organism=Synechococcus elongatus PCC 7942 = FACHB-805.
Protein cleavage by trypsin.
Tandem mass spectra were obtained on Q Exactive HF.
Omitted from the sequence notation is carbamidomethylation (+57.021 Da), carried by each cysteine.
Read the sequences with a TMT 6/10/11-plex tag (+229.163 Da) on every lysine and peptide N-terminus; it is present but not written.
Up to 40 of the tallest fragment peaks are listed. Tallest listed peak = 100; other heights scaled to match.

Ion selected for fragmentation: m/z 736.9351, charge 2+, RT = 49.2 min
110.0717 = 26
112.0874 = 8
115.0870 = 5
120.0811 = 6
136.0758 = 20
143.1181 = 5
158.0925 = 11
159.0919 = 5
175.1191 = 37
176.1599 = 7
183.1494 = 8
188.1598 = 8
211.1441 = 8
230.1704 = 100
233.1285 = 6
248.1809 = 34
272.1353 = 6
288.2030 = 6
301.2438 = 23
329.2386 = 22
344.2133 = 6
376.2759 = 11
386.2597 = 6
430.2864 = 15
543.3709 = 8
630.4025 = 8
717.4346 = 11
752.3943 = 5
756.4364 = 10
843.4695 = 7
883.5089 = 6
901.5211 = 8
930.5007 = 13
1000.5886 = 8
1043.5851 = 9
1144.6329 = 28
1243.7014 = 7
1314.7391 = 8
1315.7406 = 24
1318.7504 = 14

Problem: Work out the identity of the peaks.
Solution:
immonium R-NH3 112.0874
y1-NH3 158.0925
y1 175.1191
cleaved tag 230.1704
y3-NH3 272.1353
a1 301.2438
b1 329.2386
b2 430.2864
b3 543.3709
b4 630.4025
b5 717.4346
y8 756.4364
y9 843.4695
b7-H2O 883.5089
b7 901.5211
y10 930.5007
b8 1000.5886
y11 1043.5851
y12 1144.6329

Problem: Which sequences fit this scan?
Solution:
* VTLSSPSVIAGGR	99%

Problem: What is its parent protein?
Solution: Photosystem II CP43 reaction center protein (psbC, P11004), residues 2 to 14 (not unique: other genes encoding it, 1).

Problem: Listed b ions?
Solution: b1, b2, b3, b4, b5, b7 and b8.